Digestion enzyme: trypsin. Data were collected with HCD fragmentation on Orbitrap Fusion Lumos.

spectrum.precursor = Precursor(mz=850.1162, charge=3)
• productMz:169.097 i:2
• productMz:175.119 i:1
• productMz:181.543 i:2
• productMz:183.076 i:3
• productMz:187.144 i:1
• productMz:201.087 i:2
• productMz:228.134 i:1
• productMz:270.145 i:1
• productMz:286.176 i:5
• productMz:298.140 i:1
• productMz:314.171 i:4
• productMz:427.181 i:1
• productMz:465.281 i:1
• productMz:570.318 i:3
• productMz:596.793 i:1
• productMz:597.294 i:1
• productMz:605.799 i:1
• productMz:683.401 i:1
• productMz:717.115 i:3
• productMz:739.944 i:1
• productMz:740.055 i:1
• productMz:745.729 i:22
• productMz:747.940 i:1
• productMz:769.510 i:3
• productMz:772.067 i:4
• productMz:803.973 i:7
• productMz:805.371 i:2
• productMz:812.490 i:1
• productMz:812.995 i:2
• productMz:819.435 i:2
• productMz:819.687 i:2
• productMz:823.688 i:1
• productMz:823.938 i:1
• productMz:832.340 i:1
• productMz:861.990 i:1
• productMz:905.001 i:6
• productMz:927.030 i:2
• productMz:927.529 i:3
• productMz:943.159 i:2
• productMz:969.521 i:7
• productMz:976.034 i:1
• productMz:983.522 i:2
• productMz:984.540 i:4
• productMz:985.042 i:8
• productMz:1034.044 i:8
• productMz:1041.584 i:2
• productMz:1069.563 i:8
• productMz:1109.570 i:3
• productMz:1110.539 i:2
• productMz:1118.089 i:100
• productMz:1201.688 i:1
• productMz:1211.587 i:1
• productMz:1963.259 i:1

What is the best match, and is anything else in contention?
(ac)-SAIPAEESDQLLIRPLGAGQEVGR
Confidence in the match: very high, 99%

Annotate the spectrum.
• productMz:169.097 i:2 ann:internal-PA
• productMz:175.119 i:1 ann:y1+
• productMz:181.543 i:2 ann:unknown
• productMz:183.076 i:3 ann:b2-H2O+
• productMz:187.144 i:1 ann:unknown
• productMz:201.087 i:2 ann:b2+
• productMz:228.134 i:1 ann:unknown
• productMz:270.145 i:1 ann:unknown
• productMz:286.176 i:5 ann:a3+
• productMz:298.140 i:1 ann:internal-PAE
• productMz:314.171 i:4 ann:b3+
• productMz:427.181 i:1 ann:internal-PAEE
• productMz:465.281 i:1 ann:unknown
• productMz:570.318 i:3 ann:y11++
• productMz:596.793 i:1 ann:unknown
• productMz:597.294 i:1 ann:unknown
• productMz:605.799 i:1 ann:unknown
• productMz:683.401 i:1 ann:y13++
• productMz:717.115 i:3 ann:unknown
• productMz:739.944 i:1 ann:y14++
• productMz:740.055 i:1 ann:unknown
• productMz:745.729 i:22 ann:y21+++
• productMz:747.940 i:1 ann:unknown
• productMz:769.510 i:3 ann:unknown
• productMz:772.067 i:4 ann:unknown
• productMz:803.973 i:7 ann:y15++
• productMz:805.371 i:2 ann:unknown
• productMz:812.490 i:1 ann:unknown
• productMz:812.995 i:2 ann:unknown
• productMz:819.435 i:2 ann:unknown
• productMz:819.687 i:2 ann:unknown
• productMz:823.688 i:1 ann:unknown
• productMz:823.938 i:1 ann:unknown
• productMz:832.340 i:1 ann:unknown
• productMz:861.990 i:1 ann:unknown
• productMz:905.001 i:6 ann:y17++
• productMz:927.030 i:2 ann:unknown
• productMz:927.529 i:3 ann:unknown
• productMz:943.159 i:2 ann:unknown
• productMz:969.521 i:7 ann:y18++
• productMz:976.034 i:1 ann:unknown
• productMz:983.522 i:2 ann:y10+
• productMz:984.540 i:4 ann:unknown
• productMz:985.042 i:8 ann:unknown
• productMz:1034.044 i:8 ann:y19++
• productMz:1041.584 i:2 ann:unknown
• productMz:1069.563 i:8 ann:y20++
• productMz:1109.570 i:3 ann:b21++
• productMz:1110.539 i:2 ann:unknown
• productMz:1118.089 i:100 ann:y21++
• productMz:1201.688 i:1 ann:unknown
• productMz:1211.587 i:1 ann:unknown
• productMz:1963.259 i:1 ann:unknown